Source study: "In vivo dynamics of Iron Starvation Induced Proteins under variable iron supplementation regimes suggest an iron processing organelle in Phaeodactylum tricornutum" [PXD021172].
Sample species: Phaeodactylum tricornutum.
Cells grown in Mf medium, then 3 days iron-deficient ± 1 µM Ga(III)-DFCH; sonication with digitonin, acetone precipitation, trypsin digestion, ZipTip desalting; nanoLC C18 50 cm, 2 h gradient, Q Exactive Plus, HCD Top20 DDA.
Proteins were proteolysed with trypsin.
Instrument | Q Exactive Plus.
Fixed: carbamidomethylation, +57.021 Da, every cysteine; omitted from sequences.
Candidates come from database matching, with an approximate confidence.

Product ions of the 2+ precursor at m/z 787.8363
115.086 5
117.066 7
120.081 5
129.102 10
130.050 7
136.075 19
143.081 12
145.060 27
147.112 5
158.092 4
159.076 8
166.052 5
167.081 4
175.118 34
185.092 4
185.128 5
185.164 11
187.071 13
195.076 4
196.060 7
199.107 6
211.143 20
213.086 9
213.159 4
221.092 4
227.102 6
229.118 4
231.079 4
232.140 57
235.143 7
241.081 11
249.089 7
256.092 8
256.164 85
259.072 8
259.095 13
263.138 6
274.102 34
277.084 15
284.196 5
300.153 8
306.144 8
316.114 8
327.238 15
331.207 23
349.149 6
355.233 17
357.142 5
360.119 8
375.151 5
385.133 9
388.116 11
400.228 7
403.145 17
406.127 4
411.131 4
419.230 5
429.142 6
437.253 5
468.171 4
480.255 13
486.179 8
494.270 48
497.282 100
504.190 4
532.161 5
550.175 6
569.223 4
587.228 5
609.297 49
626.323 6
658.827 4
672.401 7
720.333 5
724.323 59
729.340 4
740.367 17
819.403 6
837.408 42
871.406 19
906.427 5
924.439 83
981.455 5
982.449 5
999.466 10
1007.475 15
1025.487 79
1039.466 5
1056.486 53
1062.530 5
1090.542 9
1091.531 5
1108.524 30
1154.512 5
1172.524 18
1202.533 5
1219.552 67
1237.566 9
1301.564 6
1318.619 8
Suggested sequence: SGEEM(ox)TSLDDYVGR, very high
Elemental formula: C63H99N17O28S | Theoretical neutral mass: 1573.6566 Da | Share of listed intensity explained: 53% | Cleavages seen: 12 of 13 | From protein: Heat shock protein 90 (Q5DK78) | Taxon: Phaeodactylum tricornutum | Precursor neutral mass: 1573.658 Da | Residues the ladder does not order: S1-G2
Peak labels: 924.439 = y8; 1025.487 = y9; 724.323 = y6; 232.140 = y2; 609.297 = y5; 494.270 = y4; 837.408 = y7; 175.118 = y1; 274.102 = b3; 1108.524 = y10-CH4SO; 145.060 = b2; 331.207 = y3; 136.075 = Y immonium; 1172.524 = y10; 403.145 = b4; 1007.475 = y9-H2O; 277.084 = internal EM(ox); 187.071 = internal GE; 388.116 = internal EEM(ox)-H2O; 385.133 = b4-H2O; 1237.566 = y11-CH4SO; 256.092 = b3-H2O; 486.179 = b5-CH4SO; 159.076 = internal GE-CO; 316.114 = internal GEE; 259.072 = internal EM(ox)-H2O; 117.066 = a2; 249.089 = internal M(ox)T; 235.143 = internal YV-CO; 550.175 = b5; 819.403 = y7-H2O; 263.138 = internal YV; 1301.564 = y11; 587.228 = b6-CH4SO; 906.427 = y8-H2O; 375.151 = a4; 1154.512 = y10-H2O; 158.092 = y1-NH3; 406.127 = internal EEM(ox); 229.118 = internal LD; 231.079 = internal M(ox)T-H2O